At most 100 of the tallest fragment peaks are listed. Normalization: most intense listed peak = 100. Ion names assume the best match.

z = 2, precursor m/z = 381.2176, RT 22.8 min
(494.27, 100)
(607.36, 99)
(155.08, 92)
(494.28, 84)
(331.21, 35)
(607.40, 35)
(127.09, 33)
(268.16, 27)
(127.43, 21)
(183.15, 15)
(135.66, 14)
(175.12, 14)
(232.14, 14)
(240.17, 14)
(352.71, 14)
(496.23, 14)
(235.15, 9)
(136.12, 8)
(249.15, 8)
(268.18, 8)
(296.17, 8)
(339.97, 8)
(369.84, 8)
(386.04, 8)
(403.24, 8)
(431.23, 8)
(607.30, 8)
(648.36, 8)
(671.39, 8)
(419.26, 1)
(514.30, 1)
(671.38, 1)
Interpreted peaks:
mz,ion
175.12,y_1 +R
232.14,y_2 +G
331.21,y_3 +V
494.28,y_4 +Y
607.36,y_5 +L
352.71,y_6(2+) +P
155.08,b_2 +GP
268.16,b_3 +L
431.23,b_4 +Y
127.09,a_2
240.17,a_3
403.24,a_4
What it could be: {"GPLYVGR": "99%"}
Mass error: -3.3 ppm | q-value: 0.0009 | Measured neutral mass: 760.421 Da | Order not shown by the fragments: none

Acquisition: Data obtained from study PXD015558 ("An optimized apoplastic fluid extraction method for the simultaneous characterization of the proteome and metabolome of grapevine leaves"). This sample is of Vitis vinifera origin. The study optimises a vacuum-infiltration-centrifugation method to extract apoplastic fluid from grapevine leaves for simultaneous proteome and metabolome profiling. Two cultivars, Trincadeira and Regent, were sampled from clonal plants. Proteins were fractionated by 1D gel and digested in-gel. Apoplastic fluid from vacuum-infiltrated leaves; proteins precipitated with ammonium acetate in methanol, separated by 1D gel into two fractions, in-gel trypsin digestion; nanoLC425 Eksigent coupled to a TripleTOF 6600, search against NCBI Vitis vinifera. Sample conditions: material: leaf apoplastic fluid; extract: apoplastic proteins, methanol/ammonium acetate precipitated, in-gel trypsin digest. The proteins were cleaved with trypsin. Measured on TripleTOF 6600.